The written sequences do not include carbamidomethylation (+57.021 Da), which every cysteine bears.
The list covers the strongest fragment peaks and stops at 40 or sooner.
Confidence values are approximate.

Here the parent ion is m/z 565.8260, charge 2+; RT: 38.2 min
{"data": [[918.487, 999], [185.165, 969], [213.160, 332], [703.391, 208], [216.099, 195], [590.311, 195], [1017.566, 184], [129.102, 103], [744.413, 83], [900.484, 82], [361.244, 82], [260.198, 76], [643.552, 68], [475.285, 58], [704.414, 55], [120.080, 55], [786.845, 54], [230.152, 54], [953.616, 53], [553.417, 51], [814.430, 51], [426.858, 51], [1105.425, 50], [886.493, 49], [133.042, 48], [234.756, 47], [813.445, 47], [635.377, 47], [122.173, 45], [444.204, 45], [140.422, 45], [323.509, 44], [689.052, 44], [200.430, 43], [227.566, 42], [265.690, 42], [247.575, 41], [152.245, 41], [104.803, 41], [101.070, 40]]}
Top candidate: LVSQIDNTKL - 0.99
Mods: none
Chemical formula: C49H87N13O17
Intensity explained: 73%
Bonds covered: 7 of 9
Source protein: Keratin, type I cytoskeletal 39 (KRT39, Q6A163)
Order not shown by the fragments: S3-Q4, K9-L10
Ions assigned:
imm Q: 101.070
a2: 185.165
b2: 213.160
int SQ: 216.099
int TK: 230.152
y2: 260.198
y3: 361.244
y4: 475.285
y5: 590.311
y6: 703.391
y7-H2O: 813.445
y7-NH3: 814.430
y8-H2O: 900.484
y8: 918.487
y9: 1017.566

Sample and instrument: The sample originates from Homo sapiens. Peptide fragmentation: HCD.